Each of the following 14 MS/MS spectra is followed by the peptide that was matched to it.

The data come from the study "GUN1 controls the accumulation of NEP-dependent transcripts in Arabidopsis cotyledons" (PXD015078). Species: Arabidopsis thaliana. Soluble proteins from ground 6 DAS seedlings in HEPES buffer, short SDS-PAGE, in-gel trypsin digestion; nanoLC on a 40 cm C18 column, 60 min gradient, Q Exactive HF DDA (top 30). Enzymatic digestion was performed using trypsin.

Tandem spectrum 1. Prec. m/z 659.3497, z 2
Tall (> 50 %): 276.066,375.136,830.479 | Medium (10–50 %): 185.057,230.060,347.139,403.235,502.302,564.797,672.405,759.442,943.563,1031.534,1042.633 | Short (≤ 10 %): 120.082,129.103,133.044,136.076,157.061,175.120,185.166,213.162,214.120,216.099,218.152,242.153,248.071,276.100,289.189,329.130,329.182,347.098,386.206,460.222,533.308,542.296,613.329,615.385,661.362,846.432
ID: C[+57.0215]DVIASGIVNAAK
ID confidence: confident, 99%
Share of listed intensity explained: 82%
Precursor neutral mass: 1316.685 Da
Annotation:
  129.103 y1-H2O
  133.044 a1
  185.166 int(VI-CO)
  213.162 int(VI)
  214.120 int(VN)
  216.099 int(ASG)
  218.152 y2
  248.071 a2
  276.066 b2
  289.189 y3
  329.182 int(IASG)
  347.139 a3
  375.136 b3
  386.206 y4-NH3
  403.235 y4
  502.302 y5
  615.385 y6
  672.405 y7
  759.442 y8
  830.479 y9
  943.563 y10
  1042.633 y11

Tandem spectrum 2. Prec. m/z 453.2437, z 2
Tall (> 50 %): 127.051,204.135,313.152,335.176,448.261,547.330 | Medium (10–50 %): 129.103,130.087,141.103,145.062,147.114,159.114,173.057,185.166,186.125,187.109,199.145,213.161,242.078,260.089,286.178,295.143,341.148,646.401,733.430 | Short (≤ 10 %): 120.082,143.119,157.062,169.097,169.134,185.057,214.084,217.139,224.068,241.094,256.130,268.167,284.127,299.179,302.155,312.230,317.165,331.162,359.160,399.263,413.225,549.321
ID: GDSVVLMGK
ID confidence: confident, 99%
Share of listed intensity explained: 72%
Precursor neutral mass: 904.473 Da
Annotation:
  129.103 y1-H2O
  130.087 y1-NH3
  145.062 a2
  147.114 y1
  173.057 b2
  185.166 int(VL-CO)
  186.125 y2-H2O
  187.109 y2-NH3
  199.145 int(VV)
  204.135 y2
  213.161 int(VL)
  242.078 b3-H2O
  260.089 b3
  268.167 int(SVV-H2O)
  286.178 int(SVV)
  302.155 int(LMG)
  312.230 int(VVL)
  317.165 y3-H2O
  331.162 a4
  335.176 y3
  341.148 b4-H2O
  359.160 b4
  399.263 int(SVVL)
  448.261 y4
  547.330 y5
  646.401 y6
  733.430 y7

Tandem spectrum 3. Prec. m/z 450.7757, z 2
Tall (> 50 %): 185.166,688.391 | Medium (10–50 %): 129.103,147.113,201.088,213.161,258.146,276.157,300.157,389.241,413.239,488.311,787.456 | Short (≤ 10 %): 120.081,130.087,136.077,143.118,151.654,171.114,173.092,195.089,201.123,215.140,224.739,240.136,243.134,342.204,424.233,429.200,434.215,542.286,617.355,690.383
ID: LVAEVLEK
ID confidence: confident, 99%
Share of listed intensity explained: 92%
Protein: Aldehyde dehydrogenase family 7 member B4 (ALDH7B4, Q9SYG7)
Position in protein: 203-210
Precursor neutral mass: 899.537 Da
Annotation:
  129.103 y1-H2O
  130.087 y1-NH3
  143.118 int(VA-CO)
  147.113 y1
  171.114 int(VA)
  173.092 int(AE-CO)
  185.166 a2
  201.088 int(AE)
  213.161 b2
  215.140 int(LE-CO)
  243.134 int(LE)
  258.146 y2-H2O
  276.157 y2
  300.157 int(VAE)
  342.204 int(EVL)
  389.241 y3
  413.239 b4
  488.311 y4
  617.355 y5
  688.391 y6
  787.456 y7

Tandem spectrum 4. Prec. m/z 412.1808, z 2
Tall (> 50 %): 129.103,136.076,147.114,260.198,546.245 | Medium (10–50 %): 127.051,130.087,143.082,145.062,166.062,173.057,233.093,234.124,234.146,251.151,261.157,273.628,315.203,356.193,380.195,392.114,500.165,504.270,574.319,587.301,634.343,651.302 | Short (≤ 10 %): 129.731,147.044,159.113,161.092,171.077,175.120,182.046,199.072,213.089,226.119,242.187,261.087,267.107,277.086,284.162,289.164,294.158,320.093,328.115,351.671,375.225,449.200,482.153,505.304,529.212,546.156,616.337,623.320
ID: GDM[+15.9949]EDIK
ID confidence: confident, 99%
Share of listed intensity explained: 40%
Precursor neutral mass: 822.347 Da
Annotation:
  129.103 y1-H2O
  130.087 y1-NH3
  145.062 a2
  147.114 y1
  173.057 b2
  242.187 y2-H2O
  260.198 y2
  320.093 b3
  375.225 y3
  392.114 int(DM[+15.9949]E)
  500.165 b5-CH4SO
  504.270 y4
  546.156 b5-H2O
  651.302 y5

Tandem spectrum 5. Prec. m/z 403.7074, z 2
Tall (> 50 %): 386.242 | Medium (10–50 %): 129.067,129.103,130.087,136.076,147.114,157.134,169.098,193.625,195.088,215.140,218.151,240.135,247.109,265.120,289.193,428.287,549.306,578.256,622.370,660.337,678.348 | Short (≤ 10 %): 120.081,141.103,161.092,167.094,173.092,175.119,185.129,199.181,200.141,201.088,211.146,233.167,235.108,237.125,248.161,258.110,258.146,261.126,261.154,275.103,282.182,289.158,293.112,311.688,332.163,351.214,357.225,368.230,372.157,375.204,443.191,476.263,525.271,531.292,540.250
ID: GAEYPAAK
ID confidence: confident, 99%
Share of listed intensity explained: 59%
Precursor neutral mass: 805.400 Da
Annotation:
  129.067 b2
  129.103 y1-H2O
  130.087 y1-NH3
  136.076 Imm-Y
  141.103 int(PA-CO)
  147.114 y1
  169.098 int(PA)
  173.092 int(AE-CO)
  193.625 y4++
  200.141 y2-H2O
  201.088 int(AE)
  218.151 y2
  240.135 int(PAA)
  258.110 b3
  261.126 int(YP)
  332.163 int(YPA)
  368.230 y4-H2O
  386.242 y4
  549.306 y5
  660.337 y6-H2O
  678.348 y6

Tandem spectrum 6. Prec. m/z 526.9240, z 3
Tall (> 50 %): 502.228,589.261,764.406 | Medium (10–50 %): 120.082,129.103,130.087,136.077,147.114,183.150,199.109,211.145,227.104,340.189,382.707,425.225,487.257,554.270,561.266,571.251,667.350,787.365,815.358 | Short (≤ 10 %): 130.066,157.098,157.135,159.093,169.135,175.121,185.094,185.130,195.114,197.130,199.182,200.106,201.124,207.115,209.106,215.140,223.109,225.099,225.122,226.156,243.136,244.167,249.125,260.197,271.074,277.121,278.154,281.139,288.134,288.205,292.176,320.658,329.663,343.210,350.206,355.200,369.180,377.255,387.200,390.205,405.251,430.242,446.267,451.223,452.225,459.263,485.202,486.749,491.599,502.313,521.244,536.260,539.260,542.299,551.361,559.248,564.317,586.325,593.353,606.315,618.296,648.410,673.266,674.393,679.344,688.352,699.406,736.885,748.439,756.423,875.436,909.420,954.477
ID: RTEDSPEPIEFMK
ID confidence: confident, 99%
Share of listed intensity explained: 76%
Precursor neutral mass: 1577.750 Da
Annotation:
  120.082 Imm-F
  129.103 y1-H2O
  130.087 y1-NH3
  147.114 y1
  157.098 int(SP-CO)
  183.150 int(PI-CO)
  185.094 int(SP)
  199.109 int(PE-CO)
  211.145 int(PI)
  215.140 int(IE-CO)
  227.104 int(PE)
  243.136 int(IE)
  249.125 int(EF-CO)
  277.121 int(EF)
  278.154 y2
  340.189 int(EPI)
  382.707 y6++
  387.200 b3
  390.205 int(IEF)
  425.225 y3
  485.202 b4-NH3
  486.749 y8-H2O++
  487.257 int(PIEF)
  502.228 b4
  521.244 parent-NH3+++
  536.260 y4-H2O
  554.270 y4
  561.266 a5
  571.251 b5-H2O
  589.261 b5
  618.296 int(PIEFM)
  667.350 y5
  764.406 y6
  787.365 a7
  815.358 b7
  875.436 y7-H2O

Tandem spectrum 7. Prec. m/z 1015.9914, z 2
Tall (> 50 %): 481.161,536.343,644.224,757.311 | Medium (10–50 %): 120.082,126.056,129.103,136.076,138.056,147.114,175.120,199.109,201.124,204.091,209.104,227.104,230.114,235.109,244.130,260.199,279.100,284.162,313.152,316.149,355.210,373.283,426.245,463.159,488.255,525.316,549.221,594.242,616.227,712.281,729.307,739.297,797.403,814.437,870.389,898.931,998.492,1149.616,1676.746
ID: YAADQDAFFKDYAVAHAK
ID confidence: fairly confident, 90%
Share of listed intensity explained: 31%
Precursor neutral mass: 2029.968 Da
Annotation:
  120.082 Imm-F
  129.103 y1-H2O
  136.076 Imm-Y
  147.114 y1
  201.124 y2-NH3
  235.109 b2
  355.210 y3
  426.245 y4
  525.316 y5
  549.221 b5
  797.403 y14-NH3++
  898.931 y16++
  1149.616 y10
  1676.746 b15

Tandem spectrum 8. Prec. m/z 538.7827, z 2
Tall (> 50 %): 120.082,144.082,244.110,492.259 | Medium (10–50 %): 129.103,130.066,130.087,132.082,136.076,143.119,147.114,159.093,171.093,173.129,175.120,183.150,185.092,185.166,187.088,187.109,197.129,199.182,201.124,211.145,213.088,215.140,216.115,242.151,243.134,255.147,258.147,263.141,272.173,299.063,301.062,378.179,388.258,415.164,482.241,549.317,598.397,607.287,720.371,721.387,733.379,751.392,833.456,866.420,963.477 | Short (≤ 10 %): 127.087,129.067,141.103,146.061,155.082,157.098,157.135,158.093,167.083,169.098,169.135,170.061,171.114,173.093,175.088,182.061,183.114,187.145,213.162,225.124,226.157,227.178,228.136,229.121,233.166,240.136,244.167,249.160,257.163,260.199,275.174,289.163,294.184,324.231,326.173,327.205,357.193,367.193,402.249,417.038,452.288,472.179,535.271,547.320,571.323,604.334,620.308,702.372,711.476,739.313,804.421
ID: GWLLDGYPR
ID confidence: confident, 99%
Share of listed intensity explained: 26%
Precursor neutral mass: 1075.551 Da
Annotation:
  136.076 Imm-Y
  158.093 y1-NH3
  159.093 Imm-W
  175.120 y1
  216.115 a2
  244.110 b2
  255.147 y2-NH3
  272.173 y2
  357.193 b3
  492.259 y4
  607.287 y5
  720.371 y6
  833.456 y7

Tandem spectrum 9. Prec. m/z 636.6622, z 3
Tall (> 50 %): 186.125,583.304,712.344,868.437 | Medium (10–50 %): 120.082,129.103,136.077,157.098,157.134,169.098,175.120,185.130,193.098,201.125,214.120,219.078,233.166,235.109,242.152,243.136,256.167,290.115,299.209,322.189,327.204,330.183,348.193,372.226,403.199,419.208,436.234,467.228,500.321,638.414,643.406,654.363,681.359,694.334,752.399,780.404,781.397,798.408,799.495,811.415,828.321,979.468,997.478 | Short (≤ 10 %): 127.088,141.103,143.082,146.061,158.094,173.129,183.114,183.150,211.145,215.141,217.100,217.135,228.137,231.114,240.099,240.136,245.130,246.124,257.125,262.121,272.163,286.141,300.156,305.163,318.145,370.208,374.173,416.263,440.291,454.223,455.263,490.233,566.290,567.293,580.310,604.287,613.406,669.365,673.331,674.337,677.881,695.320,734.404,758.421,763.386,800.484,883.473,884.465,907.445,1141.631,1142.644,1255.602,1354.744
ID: NVLQQAGSLEGVEFNFR
ID confidence: confident, 99%
Share of listed intensity explained: 55%
Precursor neutral mass: 1906.965 Da
Annotation:
  120.082 Imm-F
  129.103 int(GV-CO)
  157.098 int(GV)
  158.094 y1-NH3
  173.129 int(SL-CO)
  175.120 y1
  183.114 int(SL-H2O)
  186.125 a2
  201.125 int(SL)
  214.120 b2
  215.141 int(LE-CO)
  242.152 int(LQ)
  243.136 int(LE)
  257.125 int(QQ)
  262.121 int(FN)
  286.141 int(EGV)
  299.209 a3
  300.156 int(LEG)
  305.163 y2-NH3
  322.189 y2
  327.204 b3
  370.208 int(LQQ)
  419.208 y3-NH3
  436.234 y3
  455.263 b4
  490.233 y8-H2O++
  566.290 b5-NH3
  583.304 y4
  654.363 b6
  694.334 y5-H2O
  695.320 y5-NH3
  712.344 y5
  780.404 b8-H2O
  781.397 b8-NH3
  798.408 b8
  811.415 y6
  868.437 y7
  979.468 y8-H2O
  997.478 y8

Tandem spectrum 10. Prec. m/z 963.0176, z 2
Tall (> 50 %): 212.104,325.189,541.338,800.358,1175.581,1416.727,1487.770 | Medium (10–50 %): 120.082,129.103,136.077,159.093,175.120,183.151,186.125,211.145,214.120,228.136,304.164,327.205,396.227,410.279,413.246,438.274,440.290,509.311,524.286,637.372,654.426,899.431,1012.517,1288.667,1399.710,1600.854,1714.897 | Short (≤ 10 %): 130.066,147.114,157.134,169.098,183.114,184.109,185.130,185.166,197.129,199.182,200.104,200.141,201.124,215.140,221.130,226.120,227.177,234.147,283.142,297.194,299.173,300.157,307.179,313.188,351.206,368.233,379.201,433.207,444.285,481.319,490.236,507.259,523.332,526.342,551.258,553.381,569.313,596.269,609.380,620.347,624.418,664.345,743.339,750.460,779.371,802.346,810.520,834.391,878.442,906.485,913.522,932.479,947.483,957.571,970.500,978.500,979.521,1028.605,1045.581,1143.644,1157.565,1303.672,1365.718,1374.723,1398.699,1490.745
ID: IPNLAQIYLVGFYEER
ID confidence: confident, 99%
Share of listed intensity explained: 65%
Precursor neutral mass: 1924.021 Da
Annotation:
  120.082 Imm-F
  136.077 Imm-Y
  157.134 int(LA-CO)
  175.120 y1
  183.151 a2
  184.109 int(PN-CO)
  185.130 int(LA)
  200.104 int(AQ)
  200.141 int(NL-CO)
  211.145 b2
  212.104 int(PN)
  228.136 int(NL)
  297.194 a3
  299.173 int(NLA)
  304.164 y2
  307.179 b3-H2O
  313.188 int(LAQ)
  325.189 b3
  396.227 int(PNLA)
  410.279 a4
  433.207 y3
  438.274 b4
  481.319 a5
  509.311 b5
  524.286 int(PNLAQ)
  596.269 y4
  609.380 a6
  620.347 b6-NH3
  637.372 b6
  743.339 y5
  750.460 b7
  800.358 y6
  899.431 y7
  906.485 y15++
  913.522 b8
  1012.517 y8
  1157.565 y9-H2O
  1175.581 y9
  1288.667 y10
  1399.710 y11-NH3
  1416.727 y11
  1487.770 y12
  1600.854 y13
  1714.897 y14

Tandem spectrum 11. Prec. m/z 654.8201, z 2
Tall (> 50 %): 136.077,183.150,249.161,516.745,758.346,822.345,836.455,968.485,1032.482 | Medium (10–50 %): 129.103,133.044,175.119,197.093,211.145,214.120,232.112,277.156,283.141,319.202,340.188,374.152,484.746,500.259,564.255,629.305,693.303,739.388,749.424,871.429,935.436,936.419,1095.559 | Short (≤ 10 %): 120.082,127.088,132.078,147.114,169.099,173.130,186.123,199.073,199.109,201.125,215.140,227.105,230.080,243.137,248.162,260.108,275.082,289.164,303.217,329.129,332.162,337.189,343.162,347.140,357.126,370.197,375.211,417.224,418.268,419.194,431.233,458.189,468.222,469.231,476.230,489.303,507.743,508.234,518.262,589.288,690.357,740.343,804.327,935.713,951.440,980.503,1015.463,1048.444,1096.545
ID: YIPLEEM[+15.9949]QNR
ID confidence: confident, 99%
Share of listed intensity explained: 70%
Precursor neutral mass: 1307.626 Da
Annotation:
  136.077 Imm-Y
  175.119 y1
  183.150 int(IP-CO)
  211.145 int(IP)
  215.140 int(LE-CO)
  243.137 int(LE)
  249.161 a2
  277.156 b2
  289.164 y2
  340.188 int(PLE)
  417.224 y3
  468.222 y7++
  469.231 int(PLEE)
  484.746 y8-CH4SO++
  500.259 y4-CH4SO
  507.743 y8-H2O++
  508.234 y8-NH3++
  516.745 y8++
  564.255 y4
  629.305 y5-CH4SO
  693.303 y5
  758.346 y6-CH4SO
  804.327 y6-H2O
  822.345 y6
  871.429 y7-CH4SO
  935.436 y7
  968.485 y8-CH4SO
  1015.463 y8-NH3
  1032.482 y8

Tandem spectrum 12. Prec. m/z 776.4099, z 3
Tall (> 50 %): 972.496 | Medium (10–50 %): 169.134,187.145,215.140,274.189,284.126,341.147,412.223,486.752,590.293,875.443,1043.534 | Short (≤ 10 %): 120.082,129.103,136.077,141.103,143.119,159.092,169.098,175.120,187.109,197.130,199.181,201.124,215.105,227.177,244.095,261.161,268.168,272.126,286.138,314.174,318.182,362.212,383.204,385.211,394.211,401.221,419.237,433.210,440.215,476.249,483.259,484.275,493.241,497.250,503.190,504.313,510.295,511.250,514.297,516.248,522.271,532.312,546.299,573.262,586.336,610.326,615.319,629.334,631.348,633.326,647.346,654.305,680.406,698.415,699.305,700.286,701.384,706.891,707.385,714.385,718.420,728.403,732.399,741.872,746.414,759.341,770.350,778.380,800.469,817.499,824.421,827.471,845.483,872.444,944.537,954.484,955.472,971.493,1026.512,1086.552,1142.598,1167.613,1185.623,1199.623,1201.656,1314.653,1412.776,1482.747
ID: TLFGIDVVPADGVAPVWNSDVR
ID confidence: confident, 99%
Share of listed intensity explained: 76%
Precursor neutral mass: 2326.208 Da
Annotation:
  120.082 Imm-F
  141.103 int(PA-CO)
  159.092 Imm-W
  169.098 int(PA)
  175.120 y1
  187.109 int(DV-CO)
  187.145 a2
  197.130 b2-H2O
  215.105 int(DV)
  215.140 b2
  244.095 int(ADG)
  261.161 int(LF)
  268.168 int(VPA)
  272.126 int(DGV)
  274.189 y2
  284.126 int(PAD)
  314.174 int(DVV)
  318.182 int(LFG)
  341.147 int(PADG)
  362.212 b3
  385.211 int(GIDV)
  401.221 b4-H2O
  433.210 int(FGID)
  440.215 int(PADGV)
  476.249 y4
  486.752 y8++
  503.190 int(WNSD)
  522.271 y9++
  532.312 b5
  573.262 y5-NH3
  590.293 y5
  629.334 b6-H2O
  647.346 b6
  718.420 a7
  728.403 b7-H2O
  741.872 y14++
  746.414 b7
  759.341 y6-NH3
  827.471 b8-H2O
  845.483 b8
  875.443 y7
  954.484 y8-H2O
  955.472 y8-NH3
  972.496 y8
  1026.512 y9-NH3
  1043.534 y9
  1142.598 y10
  1167.613 b12-H2O
  1185.623 b12
  1199.623 y11
  1314.653 y12
  1482.747 y14

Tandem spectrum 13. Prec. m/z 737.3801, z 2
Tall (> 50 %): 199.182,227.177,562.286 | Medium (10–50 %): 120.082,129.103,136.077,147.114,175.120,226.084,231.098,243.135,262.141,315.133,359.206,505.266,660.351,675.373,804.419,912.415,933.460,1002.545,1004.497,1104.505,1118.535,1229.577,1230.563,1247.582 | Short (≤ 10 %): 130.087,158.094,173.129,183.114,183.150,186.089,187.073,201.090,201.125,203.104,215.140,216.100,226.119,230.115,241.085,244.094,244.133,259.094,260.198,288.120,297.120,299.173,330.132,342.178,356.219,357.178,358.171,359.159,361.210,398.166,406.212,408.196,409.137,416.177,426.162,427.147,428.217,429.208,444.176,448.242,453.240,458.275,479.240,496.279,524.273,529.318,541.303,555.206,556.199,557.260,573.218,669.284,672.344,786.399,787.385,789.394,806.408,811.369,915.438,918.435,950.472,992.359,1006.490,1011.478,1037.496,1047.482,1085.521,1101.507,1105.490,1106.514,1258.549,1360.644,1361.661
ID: ILENAEEIGGSVDK
ID confidence: confident, 99%
Share of listed intensity explained: 72%
Precursor neutral mass: 1472.746 Da
Annotation:
  129.103 y1-H2O
  130.087 y1-NH3
  147.114 y1
  158.094 int(NA-CO)
  186.089 int(NA)
  199.182 a2
  201.090 int(AE)
  215.140 int(LE-CO)
  216.100 int(EN-CO)
  226.084 int(EN-H2O)
  227.177 b2
  231.098 int(EE-CO)
  241.085 int(EE-H2O)
  243.135 int(LE)
  244.094 int(EN)
  244.133 y2-H2O
  259.094 int(EE)
  262.141 y2
  297.120 int(ENA-H2O)
  315.133 int(ENA)
  330.132 int(AEE)
  356.219 b3
  357.178 int(LEN)
  359.159 int(GSVD)
  361.210 y3
  428.217 int(LENA)
  444.176 int(ENAE)
  448.242 y4
  453.240 b4-NH3
  505.266 y5
  524.273 b5-NH3
  541.303 b5
  562.286 y6
  675.373 y7
  786.399 y8-H2O
  787.385 y8-NH3
  804.419 y8
  915.438 y9-H2O
  933.460 y9
  1004.497 y10
  1101.507 y11-NH3
  1118.535 y11
  1229.577 y12-H2O
  1230.563 y12-NH3
  1247.582 y12

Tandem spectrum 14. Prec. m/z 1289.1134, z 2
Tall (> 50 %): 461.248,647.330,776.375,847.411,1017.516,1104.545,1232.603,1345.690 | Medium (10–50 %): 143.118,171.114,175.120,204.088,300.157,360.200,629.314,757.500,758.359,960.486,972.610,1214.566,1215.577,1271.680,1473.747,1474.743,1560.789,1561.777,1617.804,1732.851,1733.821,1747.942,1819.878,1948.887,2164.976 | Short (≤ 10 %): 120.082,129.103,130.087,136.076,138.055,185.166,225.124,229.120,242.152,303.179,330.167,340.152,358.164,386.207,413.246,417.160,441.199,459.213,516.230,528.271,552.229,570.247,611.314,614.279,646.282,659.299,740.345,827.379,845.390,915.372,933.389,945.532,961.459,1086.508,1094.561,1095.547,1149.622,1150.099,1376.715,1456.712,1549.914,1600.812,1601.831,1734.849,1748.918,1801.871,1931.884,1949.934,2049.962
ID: AVELDTESDGSQIQSGLAEWTGQR
ID confidence: confident, 99%
Share of listed intensity explained: 77%
Protein: Glutaredoxin-C2 (GRXC2, Q9FNE2)
Position in protein: 42-65
Precursor neutral mass: 2576.212 Da
Annotation:
  143.118 a2
  171.114 b2
  175.120 y1
  229.120 int(VE)
  242.152 int(QI)
  300.157 b3
  303.179 y2
  330.167 int(LDT)
  340.152 int(ELD-H2O)
  358.164 int(ELD)
  360.200 y3
  386.207 int(GSQI)
  413.246 b4
  459.213 int(ELDT)
  461.248 y4
  528.271 b5
  611.314 b6-H2O
  629.314 b6
  647.330 y5
  740.345 b7-H2O
  758.359 b7
  776.375 y6
  827.379 b8-H2O
  845.390 b8
  847.411 y7
  960.486 y8
  1017.516 y9
  1104.545 y10
  1215.577 y11-NH3
  1232.603 y11
  1345.690 y12
  1456.712 y13-NH3
  1473.747 y13
  1474.743 y13 isotope
  1560.789 y14
  1617.804 y15
  1732.851 y16
  1801.871 b18
  1819.878 y17
  1931.884 y18-NH3
  1948.887 y18
  2049.962 y19
  2164.976 y20